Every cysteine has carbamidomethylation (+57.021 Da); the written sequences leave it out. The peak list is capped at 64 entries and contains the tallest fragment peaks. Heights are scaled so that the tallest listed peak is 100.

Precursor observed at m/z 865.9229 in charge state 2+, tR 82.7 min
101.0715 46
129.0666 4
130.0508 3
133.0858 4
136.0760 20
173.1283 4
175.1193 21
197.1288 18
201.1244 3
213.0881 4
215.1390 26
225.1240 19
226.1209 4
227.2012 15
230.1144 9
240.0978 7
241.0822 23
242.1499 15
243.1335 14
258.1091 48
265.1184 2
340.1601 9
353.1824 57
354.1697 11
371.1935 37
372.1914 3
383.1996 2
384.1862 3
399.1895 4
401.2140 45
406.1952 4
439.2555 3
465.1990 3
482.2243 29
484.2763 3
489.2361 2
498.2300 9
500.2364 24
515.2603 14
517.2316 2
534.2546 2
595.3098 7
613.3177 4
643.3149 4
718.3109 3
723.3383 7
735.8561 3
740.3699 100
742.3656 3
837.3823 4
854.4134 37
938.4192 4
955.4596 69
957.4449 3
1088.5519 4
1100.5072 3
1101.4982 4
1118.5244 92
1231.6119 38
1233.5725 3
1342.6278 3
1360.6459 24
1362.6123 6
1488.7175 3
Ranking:
  ELQELYTNPQNPER (0.99)
Modifications: none
Calculated mass: 1729.8271 Da
Share of listed intensity explained: 88%
Cleavages seen: 11 of 13
Observed mass: 1729.831 Da
Order not fixed by the main ion series: E1-L2, P12-E13
Marked peaks: 101.0715 is imm Q | 136.0760 is imm Y | 175.1193 is y1 | 215.1390 is a2 | 225.1240 is b2-H2O | 226.1209 is int. PQ | 230.1144 is int. QE-CO | 240.0978 is int. QE-H2O | 242.1499 is int. LQ | 243.1335 is b2 | 258.1091 is int. QE | 265.1184 is int. YT | 340.1601 is int. NPQ | 353.1824 is b3-H2O | 354.1697 is b3-NH3 | 371.1935 is b3 | 383.1996 is y3-H2O | 384.1862 is y3-NH3 | 401.2140 is y3 | 406.1952 is int. ELY | 482.2243 is b4-H2O | 484.2763 is int. LQEL | 498.2300 is y4-NH3 | 500.2364 is b4 | 515.2603 is y4 | 534.2546 is int. QELY | 595.3098 is b5-H2O | 613.3177 is b5 | 643.3149 is y5 | 723.3383 is y6-NH3 | 735.8561 is y12-H2O^2 | 740.3699 is y6 | 837.3823 is y7-NH3 | 854.4134 is y7 | 938.4192 is y8-NH3 | 955.4596 is y8 | 1100.5072 is y9-H2O | 1101.4982 is y9-NH3 | 1118.5244 is y9 | 1231.6119 is y10 | 1342.6278 is y11-H2O | 1360.6459 is y11 | 1488.7175 is y12

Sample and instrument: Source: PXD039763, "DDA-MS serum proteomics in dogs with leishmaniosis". Taxonomy: Canis lupus familiaris. The sample: material: serum; extract: SCX elution 100 mM NH4HCO3. Proteolytic enzyme: trypsin. The mass spectrometer was Q Exactive.